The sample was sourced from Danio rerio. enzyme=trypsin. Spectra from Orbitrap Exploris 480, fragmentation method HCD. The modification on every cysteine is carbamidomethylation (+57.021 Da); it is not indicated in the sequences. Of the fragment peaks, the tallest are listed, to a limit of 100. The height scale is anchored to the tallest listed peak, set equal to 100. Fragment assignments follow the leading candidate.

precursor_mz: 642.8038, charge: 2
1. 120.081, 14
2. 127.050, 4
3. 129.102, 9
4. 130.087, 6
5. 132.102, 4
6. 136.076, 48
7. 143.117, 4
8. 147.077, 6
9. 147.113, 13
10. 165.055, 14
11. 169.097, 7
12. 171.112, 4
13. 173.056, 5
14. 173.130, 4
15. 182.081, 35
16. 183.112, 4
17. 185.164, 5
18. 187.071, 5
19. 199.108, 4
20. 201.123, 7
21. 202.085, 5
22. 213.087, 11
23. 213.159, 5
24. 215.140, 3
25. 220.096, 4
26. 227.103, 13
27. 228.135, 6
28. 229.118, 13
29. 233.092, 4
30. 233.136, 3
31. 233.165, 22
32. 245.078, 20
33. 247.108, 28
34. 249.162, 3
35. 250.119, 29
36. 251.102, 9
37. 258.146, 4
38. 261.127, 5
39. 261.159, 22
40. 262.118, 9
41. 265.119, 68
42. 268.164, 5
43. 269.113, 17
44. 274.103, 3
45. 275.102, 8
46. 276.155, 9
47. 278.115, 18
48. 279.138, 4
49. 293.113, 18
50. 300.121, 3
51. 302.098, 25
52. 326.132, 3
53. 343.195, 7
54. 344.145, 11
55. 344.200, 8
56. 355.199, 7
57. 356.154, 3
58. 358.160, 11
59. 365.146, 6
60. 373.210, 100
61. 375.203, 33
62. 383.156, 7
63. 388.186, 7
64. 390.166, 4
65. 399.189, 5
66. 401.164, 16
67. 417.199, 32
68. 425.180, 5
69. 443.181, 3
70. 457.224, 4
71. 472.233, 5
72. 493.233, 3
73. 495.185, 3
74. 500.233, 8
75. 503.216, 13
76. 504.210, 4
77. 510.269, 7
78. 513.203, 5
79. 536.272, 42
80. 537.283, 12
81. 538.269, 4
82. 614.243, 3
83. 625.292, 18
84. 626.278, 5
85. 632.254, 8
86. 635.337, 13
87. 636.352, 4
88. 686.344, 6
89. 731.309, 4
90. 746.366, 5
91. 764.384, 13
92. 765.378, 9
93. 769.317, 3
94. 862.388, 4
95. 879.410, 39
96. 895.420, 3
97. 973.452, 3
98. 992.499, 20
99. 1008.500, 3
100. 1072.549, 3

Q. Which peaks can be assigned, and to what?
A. 147.11 [y1 +K]; 276.16 [y2 +E]; 373.21 [y3 +P]; 536.27 [y4 +Y]; 635.34 [y5 +V]; 764.38 [y6 +E]; 879.41 [y7 +D]; 992.50 [y8 +L]; 293.11 [b2 +EY]; 129.10 [y1-H2O]; 130.09 [y1-NH3]; 258.15 [y2-H2O]; 355.20 [y3-H2O]; 746.37 [y6-H2O]; 862.39 [y7-NH3]; 275.10 [b2-H2O]; 388.19 [b3-H2O]; 503.22 [b4-H2O]; 632.25 [b5-H2O]; 265.12 [a2]; 326.13 [internal DEV-H2O]; 344.15 [internal DEV]; 358.16 [internal LDE]; 390.17 [internal YPE]; 136.08 [Y immonium]

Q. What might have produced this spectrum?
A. EYLDEVYPEK
Probability correct: 0.99

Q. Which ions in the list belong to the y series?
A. y1, y2, y3, y4, y5, y6, y7 and y8.

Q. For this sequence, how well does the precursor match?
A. Calculated m/z: 642.8034; error: +0.7 ppm.

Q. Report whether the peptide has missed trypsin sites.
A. None were missed.